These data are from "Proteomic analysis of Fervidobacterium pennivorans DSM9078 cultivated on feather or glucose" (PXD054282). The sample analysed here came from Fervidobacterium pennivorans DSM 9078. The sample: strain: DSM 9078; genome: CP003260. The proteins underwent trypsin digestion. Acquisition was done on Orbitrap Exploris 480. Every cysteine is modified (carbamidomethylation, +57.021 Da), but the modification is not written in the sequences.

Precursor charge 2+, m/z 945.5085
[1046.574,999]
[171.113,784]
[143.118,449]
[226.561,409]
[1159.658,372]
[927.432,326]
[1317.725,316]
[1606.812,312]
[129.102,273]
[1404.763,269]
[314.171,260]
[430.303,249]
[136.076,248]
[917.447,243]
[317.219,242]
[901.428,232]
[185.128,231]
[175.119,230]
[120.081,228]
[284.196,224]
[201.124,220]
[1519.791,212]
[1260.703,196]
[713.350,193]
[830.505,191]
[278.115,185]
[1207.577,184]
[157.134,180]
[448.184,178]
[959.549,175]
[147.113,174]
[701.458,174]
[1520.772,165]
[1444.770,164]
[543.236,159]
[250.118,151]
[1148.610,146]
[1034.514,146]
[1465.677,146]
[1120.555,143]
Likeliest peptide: AVLSDSGTISEEASILGLK
Confidence in the match: 0.99
Modified residues: none; Chemical formula: C81H140N20O31; Error: +1.6 ppm; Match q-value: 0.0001; Protein match: UDP-N-acetylglucosamine 2-epimerase (Ferpe_0106, H9U9S5); Measured neutral mass: 1889.002 Da
Fragment assignments: 1046.574 y10 | 171.113 b2 | 143.118 a2 | 1159.658 y11 | 1317.725 y13 | 1606.812 y16 | 129.102 y1-H2O | 1404.763 y14 | 430.303 y4 | 317.219 y3 | 284.196 b3 | 201.124 internal-LS | 1519.791 y15 | 1260.703 y12 | 713.350 b8-H2O | 830.505 y8 | 959.549 y9 | 147.113 y1 | 701.458 y7